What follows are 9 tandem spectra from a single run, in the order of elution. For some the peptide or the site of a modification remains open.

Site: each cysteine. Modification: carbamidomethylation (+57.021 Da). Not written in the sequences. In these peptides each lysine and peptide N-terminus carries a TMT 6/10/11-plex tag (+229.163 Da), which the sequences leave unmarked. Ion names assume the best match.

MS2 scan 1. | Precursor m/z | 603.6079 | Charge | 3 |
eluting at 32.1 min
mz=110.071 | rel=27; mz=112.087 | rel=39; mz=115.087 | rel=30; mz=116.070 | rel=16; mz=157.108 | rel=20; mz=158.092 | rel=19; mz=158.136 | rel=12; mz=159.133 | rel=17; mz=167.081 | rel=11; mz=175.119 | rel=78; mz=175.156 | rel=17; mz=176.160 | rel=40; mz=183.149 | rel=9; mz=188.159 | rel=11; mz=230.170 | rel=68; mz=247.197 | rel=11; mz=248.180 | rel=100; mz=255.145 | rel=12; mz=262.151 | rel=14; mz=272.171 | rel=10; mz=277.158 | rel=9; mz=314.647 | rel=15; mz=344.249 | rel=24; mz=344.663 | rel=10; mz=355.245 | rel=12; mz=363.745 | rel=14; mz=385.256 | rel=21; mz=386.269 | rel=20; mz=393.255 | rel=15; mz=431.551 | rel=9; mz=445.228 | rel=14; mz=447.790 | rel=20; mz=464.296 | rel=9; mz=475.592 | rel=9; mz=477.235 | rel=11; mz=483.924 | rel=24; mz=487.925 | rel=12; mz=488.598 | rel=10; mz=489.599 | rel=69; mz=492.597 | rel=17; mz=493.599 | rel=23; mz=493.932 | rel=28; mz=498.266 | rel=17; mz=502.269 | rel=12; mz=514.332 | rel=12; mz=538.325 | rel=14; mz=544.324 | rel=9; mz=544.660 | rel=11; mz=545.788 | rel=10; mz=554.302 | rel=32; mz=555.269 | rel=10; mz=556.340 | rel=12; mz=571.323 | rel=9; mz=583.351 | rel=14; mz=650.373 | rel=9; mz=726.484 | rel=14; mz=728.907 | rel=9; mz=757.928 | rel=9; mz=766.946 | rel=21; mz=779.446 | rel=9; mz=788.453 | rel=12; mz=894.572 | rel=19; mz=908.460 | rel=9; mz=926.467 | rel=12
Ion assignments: none made
First choice: no confident match

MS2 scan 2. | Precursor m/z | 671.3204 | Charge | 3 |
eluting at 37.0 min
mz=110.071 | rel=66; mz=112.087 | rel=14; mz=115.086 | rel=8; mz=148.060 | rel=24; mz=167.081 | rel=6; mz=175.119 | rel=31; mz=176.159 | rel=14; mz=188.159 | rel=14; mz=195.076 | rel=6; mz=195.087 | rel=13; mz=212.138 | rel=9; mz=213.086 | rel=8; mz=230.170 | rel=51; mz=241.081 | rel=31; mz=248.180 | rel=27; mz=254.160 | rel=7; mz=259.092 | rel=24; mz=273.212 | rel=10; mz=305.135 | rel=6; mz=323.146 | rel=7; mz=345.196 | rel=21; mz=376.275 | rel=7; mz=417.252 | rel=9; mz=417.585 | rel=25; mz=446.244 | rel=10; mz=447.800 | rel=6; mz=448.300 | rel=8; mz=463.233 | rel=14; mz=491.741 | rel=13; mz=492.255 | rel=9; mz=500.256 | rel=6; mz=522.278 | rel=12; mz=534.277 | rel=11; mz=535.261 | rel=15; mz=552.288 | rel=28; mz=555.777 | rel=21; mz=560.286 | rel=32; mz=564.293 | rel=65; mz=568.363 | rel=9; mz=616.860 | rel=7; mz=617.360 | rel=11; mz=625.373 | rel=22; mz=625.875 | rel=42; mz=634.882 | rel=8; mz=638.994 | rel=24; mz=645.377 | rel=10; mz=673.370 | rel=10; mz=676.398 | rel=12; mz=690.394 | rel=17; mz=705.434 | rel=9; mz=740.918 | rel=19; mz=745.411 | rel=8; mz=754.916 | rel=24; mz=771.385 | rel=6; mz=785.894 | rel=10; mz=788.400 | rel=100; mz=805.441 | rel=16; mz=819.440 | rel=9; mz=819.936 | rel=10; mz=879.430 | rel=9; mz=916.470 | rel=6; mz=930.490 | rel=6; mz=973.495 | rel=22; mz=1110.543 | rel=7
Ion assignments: none made
First choice: not identified

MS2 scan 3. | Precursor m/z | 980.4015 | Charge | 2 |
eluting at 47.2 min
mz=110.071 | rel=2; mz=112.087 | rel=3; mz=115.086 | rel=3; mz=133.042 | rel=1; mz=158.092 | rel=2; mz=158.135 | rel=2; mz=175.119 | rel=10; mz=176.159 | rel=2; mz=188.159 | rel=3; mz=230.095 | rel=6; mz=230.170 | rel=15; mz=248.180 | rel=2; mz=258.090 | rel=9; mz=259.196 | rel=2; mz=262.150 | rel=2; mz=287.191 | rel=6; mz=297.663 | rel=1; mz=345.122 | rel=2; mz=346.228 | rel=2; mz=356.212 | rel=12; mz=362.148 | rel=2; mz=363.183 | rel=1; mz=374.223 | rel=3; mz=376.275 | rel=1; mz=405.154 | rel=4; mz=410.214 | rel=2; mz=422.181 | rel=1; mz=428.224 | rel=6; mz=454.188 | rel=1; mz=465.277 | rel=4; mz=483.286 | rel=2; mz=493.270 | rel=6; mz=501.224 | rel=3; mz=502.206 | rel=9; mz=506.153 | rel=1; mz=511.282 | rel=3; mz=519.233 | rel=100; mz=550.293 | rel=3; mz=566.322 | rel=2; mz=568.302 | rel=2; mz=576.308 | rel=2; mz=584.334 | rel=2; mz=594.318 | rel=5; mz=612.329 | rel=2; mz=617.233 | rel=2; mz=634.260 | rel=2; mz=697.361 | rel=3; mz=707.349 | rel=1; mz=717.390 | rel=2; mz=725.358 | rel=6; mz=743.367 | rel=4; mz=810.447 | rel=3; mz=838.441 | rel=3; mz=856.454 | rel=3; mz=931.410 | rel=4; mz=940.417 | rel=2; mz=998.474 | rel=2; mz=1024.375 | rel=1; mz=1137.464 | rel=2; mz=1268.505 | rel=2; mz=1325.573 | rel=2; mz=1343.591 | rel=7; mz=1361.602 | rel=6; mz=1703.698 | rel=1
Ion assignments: {"519.233": "y4", "230.170": "tag ion", "356.212": "b2-98", "175.119": "y1", "502.206": "y4-17", "258.090": "int PC", "1343.591": "b10-98", "230.095": "int PC-28", "287.191": "b1", "725.358": "b5-98", "493.270": "b3-98", "594.318": "b4-98", "405.154": "y3-17", "931.410": "precursor-98^2", "112.087": "immonium R-17", "838.441": "b6-98", "501.224": "y4-18", "259.196": "a1", "262.150": "y2", "1137.464": "y9", "1268.505": "y10", "110.071": "immonium H", "158.092": "y1-17", "345.122": "int PCS", "634.260": "y5", "617.233": "y5-17", "998.474": "b7-98", "422.181": "y3", "133.042": "immonium C(cam)", "1024.375": "y8", "454.188": "b2", "506.153": "int CTED"}
First choice: GS(+79.97)HTMLCTEDPCSR, probability 0.50; GSHT(+79.97)MLCTEDPCSR, probability 0.50
The peaks do not settle the modification site.

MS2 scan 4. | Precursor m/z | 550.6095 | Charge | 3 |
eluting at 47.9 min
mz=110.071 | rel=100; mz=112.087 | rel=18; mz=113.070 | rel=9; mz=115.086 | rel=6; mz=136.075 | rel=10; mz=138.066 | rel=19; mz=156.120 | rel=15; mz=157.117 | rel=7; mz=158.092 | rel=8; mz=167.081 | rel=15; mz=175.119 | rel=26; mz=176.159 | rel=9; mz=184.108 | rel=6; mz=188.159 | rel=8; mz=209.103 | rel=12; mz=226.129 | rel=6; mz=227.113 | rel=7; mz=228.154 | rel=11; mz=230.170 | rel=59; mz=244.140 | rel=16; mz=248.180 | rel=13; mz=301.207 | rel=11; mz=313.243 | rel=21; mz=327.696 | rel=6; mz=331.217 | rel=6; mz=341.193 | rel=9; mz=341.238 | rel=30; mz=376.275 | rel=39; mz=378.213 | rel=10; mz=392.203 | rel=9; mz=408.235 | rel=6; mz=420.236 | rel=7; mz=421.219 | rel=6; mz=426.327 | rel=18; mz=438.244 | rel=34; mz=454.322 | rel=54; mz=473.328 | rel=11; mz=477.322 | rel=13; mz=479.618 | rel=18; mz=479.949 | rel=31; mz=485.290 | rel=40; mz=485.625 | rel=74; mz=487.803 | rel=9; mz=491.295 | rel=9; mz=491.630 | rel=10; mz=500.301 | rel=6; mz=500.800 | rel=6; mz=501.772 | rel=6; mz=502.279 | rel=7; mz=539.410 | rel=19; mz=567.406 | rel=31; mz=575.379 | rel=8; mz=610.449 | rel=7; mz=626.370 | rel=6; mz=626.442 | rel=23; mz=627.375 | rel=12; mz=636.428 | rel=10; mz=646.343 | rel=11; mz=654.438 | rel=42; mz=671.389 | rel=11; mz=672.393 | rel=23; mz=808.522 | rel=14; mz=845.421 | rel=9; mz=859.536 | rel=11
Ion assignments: none made
First choice: unassigned

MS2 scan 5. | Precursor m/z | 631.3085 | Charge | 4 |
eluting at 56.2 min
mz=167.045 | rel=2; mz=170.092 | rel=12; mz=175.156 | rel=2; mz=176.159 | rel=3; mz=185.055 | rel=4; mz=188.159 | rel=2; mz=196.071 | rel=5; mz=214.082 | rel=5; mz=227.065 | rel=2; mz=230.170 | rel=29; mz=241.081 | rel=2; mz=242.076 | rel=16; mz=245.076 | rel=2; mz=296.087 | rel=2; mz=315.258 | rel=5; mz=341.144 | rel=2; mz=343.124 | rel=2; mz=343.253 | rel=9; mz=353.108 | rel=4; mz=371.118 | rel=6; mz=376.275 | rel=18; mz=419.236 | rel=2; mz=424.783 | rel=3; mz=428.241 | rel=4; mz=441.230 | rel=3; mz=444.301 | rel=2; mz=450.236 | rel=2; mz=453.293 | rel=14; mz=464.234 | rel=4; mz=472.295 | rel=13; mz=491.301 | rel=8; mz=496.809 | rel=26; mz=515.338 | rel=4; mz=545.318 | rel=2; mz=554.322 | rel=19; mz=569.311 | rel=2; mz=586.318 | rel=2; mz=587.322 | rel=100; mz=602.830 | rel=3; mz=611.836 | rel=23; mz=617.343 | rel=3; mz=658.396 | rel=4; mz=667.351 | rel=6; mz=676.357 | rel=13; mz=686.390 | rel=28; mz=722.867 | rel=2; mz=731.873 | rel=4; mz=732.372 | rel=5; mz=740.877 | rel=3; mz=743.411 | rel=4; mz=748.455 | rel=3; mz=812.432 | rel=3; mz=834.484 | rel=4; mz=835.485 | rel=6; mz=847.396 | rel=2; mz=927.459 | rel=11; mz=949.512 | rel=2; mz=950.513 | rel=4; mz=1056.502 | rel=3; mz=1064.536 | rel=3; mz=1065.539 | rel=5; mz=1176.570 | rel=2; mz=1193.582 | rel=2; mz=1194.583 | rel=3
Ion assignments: none made
First choice: no confident match

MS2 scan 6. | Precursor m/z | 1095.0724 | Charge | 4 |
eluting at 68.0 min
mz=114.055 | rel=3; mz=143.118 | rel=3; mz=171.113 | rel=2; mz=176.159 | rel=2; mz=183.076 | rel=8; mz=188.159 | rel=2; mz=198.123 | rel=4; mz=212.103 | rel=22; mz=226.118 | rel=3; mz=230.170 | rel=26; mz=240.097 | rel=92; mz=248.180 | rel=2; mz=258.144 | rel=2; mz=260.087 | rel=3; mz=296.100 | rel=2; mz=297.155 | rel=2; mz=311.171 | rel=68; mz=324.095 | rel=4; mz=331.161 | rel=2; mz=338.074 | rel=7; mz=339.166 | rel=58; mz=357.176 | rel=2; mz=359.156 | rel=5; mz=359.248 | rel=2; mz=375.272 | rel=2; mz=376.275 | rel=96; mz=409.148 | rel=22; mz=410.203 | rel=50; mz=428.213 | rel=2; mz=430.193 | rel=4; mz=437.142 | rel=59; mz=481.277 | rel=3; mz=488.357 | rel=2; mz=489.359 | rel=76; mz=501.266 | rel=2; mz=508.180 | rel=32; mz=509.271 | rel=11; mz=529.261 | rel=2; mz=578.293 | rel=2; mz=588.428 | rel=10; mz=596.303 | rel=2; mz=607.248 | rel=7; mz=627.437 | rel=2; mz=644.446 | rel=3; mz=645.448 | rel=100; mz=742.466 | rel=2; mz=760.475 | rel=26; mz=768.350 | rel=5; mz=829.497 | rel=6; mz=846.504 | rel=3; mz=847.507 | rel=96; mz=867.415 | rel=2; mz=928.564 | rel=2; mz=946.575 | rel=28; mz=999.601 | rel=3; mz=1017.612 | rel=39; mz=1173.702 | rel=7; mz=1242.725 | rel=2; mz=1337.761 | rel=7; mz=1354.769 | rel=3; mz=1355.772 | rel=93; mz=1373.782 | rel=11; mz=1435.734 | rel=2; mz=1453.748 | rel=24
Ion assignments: none made
First choice: unidentified

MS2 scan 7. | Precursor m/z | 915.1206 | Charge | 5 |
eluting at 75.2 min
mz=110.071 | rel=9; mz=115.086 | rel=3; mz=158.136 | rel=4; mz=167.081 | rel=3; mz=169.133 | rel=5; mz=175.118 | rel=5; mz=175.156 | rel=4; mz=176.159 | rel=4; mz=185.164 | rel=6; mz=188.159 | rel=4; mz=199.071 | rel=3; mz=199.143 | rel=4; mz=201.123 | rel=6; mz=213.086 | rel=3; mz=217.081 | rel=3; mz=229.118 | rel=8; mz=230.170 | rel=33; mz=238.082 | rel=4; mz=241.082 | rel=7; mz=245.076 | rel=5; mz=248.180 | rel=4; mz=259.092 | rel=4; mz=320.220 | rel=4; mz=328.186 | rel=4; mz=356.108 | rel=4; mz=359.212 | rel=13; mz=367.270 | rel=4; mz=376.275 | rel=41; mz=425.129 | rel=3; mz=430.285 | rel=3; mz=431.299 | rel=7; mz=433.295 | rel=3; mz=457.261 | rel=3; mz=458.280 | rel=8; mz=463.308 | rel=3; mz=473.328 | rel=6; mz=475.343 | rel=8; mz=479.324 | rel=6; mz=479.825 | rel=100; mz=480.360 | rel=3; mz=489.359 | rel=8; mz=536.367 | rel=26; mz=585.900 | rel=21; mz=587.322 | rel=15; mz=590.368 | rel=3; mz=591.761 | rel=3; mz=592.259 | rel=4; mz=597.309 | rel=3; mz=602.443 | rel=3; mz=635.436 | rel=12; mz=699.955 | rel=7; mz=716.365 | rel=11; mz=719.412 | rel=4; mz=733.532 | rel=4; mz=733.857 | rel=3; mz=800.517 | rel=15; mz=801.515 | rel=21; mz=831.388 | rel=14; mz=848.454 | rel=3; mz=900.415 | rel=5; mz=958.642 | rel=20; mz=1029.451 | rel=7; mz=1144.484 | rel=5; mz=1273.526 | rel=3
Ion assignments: none made
First choice: not identified

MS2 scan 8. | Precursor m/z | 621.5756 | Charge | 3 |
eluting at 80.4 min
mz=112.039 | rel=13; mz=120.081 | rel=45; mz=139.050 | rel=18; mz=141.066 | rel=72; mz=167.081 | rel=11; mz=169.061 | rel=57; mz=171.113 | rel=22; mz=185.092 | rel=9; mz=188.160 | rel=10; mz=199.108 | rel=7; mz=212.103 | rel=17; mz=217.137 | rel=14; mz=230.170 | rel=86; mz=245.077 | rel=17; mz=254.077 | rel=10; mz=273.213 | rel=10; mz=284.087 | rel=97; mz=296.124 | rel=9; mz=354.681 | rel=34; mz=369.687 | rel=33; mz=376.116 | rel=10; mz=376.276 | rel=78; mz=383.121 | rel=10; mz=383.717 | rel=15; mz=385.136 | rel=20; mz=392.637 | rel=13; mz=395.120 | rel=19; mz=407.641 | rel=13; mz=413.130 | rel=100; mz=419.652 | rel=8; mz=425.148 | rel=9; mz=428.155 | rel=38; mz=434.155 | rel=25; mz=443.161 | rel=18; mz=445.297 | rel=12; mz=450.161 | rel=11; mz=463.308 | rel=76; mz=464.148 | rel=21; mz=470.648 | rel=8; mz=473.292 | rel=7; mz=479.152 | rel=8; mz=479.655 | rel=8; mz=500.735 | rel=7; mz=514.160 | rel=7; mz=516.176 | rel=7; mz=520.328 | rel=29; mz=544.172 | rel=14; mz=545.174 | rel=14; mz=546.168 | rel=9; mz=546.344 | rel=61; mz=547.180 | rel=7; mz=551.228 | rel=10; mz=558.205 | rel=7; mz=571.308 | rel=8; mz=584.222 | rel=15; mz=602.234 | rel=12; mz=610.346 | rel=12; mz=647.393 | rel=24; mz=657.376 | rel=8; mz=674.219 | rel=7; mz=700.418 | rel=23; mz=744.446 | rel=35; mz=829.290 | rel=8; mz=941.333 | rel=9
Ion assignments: none made
First choice: no peptide assigned

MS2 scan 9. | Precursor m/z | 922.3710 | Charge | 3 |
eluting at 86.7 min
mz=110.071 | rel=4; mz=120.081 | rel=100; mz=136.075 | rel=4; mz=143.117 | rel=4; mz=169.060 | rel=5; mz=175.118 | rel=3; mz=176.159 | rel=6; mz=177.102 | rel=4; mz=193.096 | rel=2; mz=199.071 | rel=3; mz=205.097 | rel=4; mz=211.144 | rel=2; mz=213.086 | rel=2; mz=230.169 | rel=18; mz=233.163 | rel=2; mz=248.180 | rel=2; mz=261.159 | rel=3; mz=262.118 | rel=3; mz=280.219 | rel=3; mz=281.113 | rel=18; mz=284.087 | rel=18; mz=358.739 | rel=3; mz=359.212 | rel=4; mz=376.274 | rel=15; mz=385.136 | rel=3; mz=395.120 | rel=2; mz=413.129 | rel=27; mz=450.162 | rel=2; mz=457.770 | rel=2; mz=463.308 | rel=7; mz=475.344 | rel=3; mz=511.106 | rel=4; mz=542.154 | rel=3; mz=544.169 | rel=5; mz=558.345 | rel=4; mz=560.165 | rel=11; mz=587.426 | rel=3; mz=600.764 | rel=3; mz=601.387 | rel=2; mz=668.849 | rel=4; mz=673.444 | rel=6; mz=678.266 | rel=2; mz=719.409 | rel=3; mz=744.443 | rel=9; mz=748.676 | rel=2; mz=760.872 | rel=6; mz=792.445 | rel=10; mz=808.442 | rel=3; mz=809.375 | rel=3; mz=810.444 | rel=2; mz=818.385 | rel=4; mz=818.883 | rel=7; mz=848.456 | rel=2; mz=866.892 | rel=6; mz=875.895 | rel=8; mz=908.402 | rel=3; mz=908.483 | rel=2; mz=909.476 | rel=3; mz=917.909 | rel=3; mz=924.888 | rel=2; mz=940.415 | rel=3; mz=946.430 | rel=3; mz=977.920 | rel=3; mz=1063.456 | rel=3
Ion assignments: none made
First choice: unassigned

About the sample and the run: Sample: Homo sapiens. Sample conditions: strain: KKU-213; material: biliary tract cancer cells; extract: IMAC phosphopeptide enrichment. Proteins were subjected to digestion with trypsin. Data were collected on Q Exactive.